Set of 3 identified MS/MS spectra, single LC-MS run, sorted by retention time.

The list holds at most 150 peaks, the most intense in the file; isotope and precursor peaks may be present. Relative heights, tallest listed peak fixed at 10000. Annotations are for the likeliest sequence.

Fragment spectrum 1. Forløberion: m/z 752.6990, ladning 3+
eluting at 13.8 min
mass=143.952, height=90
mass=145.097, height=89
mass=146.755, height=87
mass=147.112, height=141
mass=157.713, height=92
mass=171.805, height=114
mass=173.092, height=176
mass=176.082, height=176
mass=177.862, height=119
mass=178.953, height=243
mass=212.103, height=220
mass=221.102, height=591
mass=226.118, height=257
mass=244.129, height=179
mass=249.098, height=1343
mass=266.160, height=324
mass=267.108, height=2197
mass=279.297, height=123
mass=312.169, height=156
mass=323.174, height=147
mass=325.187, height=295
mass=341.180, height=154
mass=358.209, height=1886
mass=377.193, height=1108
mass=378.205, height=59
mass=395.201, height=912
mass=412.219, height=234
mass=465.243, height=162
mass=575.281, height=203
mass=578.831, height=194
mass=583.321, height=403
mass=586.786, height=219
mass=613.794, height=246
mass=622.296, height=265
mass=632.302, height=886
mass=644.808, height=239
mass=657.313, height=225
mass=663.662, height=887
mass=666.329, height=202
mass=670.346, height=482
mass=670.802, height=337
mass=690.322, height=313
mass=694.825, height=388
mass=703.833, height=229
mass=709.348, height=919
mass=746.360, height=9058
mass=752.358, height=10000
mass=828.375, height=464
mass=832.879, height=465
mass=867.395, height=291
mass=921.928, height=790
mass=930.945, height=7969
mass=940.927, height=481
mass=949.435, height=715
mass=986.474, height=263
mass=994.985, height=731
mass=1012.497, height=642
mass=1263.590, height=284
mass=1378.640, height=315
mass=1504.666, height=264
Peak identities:
147.112,y1
212.103,int(PN)
226.118,int(PQ)
244.129,y2-NH3
249.098,b2-H2O
266.160,int(HK)
267.108,b2
325.187,int(PVQ)
341.180,y3-NH3
358.209,y3
377.193,b3-H2O
395.201,b3
412.219,int(PVQS)
575.281,y10++
583.321,y5
622.296,b12++
632.302,y12++
663.662,y19+++
670.346,y6
670.802,b13-H2O++
709.348,y20+++
746.360,precursor-H2O+++
752.358,precursor+++
828.375,b16-NH3++
832.879,y16++
921.928,y18-H2O++
930.945,y18++
940.927,b18-NH3++
949.435,b18++
986.474,y19-NH3++
994.985,y19++
1012.497,y9
1263.590,y12
1378.640,y13
Peptide matches: {"EHKPVQSAN(+0.98)GGHDVQSPQPNK via the M+1 peak": 0.90}

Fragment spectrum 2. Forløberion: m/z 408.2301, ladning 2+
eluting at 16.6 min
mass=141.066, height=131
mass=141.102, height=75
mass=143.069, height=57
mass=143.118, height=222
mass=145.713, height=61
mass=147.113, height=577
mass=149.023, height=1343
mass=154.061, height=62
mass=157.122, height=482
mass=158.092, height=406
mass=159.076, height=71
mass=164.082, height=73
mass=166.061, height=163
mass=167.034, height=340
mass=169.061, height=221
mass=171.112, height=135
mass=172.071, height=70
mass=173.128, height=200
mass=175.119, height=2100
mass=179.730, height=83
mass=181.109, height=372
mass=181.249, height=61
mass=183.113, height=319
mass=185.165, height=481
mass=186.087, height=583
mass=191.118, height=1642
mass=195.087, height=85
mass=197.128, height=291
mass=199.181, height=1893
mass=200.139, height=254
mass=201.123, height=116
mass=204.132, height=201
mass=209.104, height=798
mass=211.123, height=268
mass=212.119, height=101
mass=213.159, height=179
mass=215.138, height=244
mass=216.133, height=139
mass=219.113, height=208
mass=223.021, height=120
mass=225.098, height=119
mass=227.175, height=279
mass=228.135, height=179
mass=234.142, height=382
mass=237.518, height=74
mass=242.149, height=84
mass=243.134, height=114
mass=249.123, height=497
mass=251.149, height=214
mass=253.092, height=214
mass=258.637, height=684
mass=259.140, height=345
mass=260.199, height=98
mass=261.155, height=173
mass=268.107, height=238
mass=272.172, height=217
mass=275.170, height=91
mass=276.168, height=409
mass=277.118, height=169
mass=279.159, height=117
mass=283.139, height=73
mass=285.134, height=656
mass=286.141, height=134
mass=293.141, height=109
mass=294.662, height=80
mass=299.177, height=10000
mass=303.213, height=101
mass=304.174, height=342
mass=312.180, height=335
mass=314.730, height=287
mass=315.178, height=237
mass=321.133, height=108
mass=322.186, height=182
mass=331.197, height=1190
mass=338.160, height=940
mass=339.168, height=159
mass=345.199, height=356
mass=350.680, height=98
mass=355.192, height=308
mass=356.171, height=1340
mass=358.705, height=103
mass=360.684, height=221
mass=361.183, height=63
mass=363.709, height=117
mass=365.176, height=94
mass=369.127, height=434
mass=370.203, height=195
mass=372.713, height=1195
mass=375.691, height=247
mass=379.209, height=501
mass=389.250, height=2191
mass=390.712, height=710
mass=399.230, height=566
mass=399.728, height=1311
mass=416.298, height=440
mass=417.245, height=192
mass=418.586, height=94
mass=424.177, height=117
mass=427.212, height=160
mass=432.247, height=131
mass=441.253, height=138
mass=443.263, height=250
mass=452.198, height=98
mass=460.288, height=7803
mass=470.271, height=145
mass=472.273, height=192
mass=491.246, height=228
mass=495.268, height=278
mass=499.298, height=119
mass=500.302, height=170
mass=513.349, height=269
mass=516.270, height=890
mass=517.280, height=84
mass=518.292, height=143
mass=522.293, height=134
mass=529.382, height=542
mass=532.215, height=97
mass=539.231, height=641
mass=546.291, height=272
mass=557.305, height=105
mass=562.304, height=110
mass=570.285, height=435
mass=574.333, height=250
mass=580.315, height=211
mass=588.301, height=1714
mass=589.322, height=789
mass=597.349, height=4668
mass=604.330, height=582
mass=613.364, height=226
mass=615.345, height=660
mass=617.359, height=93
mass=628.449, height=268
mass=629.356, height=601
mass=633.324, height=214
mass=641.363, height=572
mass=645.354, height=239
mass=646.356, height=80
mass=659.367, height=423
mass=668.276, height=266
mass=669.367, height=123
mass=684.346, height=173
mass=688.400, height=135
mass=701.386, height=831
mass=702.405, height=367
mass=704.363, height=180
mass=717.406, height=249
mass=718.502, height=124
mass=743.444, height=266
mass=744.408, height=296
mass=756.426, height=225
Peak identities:
158.092,y1-NH3
175.119,y1
181.109,int(HA-CO)
191.118,a2
197.128,int(LT-H2O)
209.104,int(HA)
215.138,int(LT)
219.113,b2
276.168,y2
285.134,int(FH)
299.177,y5++
322.186,int(HAL)
338.160,b3-H2O
356.171,b3
363.709,y6-H2O++
372.713,y6++
389.250,y3
399.230,precursor-H2O++
427.212,b4
443.263,y4-NH3
460.288,y4
580.315,y5-NH3
597.349,y5
744.408,y6
Peptide matches: {"AFHALTR": 0.99}

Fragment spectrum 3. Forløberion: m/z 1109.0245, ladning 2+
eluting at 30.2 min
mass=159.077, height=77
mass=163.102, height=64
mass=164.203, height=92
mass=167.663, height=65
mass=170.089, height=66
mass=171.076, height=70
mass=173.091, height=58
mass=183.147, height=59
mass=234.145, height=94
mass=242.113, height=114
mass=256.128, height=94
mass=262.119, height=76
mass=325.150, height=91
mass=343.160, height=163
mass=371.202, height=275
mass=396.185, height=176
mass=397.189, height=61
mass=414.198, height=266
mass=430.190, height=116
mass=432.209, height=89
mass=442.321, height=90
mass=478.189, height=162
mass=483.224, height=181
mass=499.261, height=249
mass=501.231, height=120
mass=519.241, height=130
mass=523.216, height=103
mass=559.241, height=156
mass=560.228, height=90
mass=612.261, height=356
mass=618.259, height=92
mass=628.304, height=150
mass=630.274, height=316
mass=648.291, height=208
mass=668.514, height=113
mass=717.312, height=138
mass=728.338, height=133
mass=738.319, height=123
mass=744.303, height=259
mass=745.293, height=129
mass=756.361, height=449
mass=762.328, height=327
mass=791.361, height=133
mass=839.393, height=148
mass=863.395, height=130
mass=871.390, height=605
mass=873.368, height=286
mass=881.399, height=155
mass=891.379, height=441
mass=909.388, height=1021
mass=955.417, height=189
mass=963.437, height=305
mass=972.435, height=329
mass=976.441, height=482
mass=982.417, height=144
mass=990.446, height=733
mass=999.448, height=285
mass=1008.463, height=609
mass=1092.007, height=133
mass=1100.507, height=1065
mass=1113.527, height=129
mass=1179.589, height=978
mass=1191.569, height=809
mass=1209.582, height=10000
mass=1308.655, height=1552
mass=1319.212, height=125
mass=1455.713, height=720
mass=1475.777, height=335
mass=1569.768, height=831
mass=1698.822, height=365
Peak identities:
159.077,int(SA)
173.091,b2
234.145,y2
256.128,b3-H2O
262.119,int(NF)
343.160,b4-H2O
371.202,y3
414.198,b5-H2O
432.209,b5
478.189,int(SENF)
499.261,y4
501.231,b6-H2O
519.241,b6
628.304,y5
630.274,b7-H2O
648.291,b7
745.293,b8-NH3
756.361,y6
762.328,b8
871.390,y7
881.399,a9
891.379,b9-H2O
909.388,b9
982.417,y8-NH3
990.446,b10-H2O
999.448,y8
1008.463,b10
1100.507,precursor-NH3++
1191.569,y10-H2O
1209.582,y10
1308.655,y11
1455.713,y12
1569.768,y13
1698.822,y14
Peptide matches: {"ATTSASENFVPLQDQEQHSK": 0.99}

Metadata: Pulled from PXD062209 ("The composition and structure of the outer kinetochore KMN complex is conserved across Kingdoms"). organism=Arabidopsis thaliana. Arabidopsis cell cultures expressing GSrhino-tagged baits; GSrhino affinity pull-down, on-bead tryptic digestion; LC-MS/MS on Q Exactive; NSAF-based filtering against a control AP-MS dataset. Experimental condition: material: cell suspension culture; extract: GSrhino affinity purification, on-bead digest. The peptides result from digestion with trypsin. Data were collected on Q Exactive.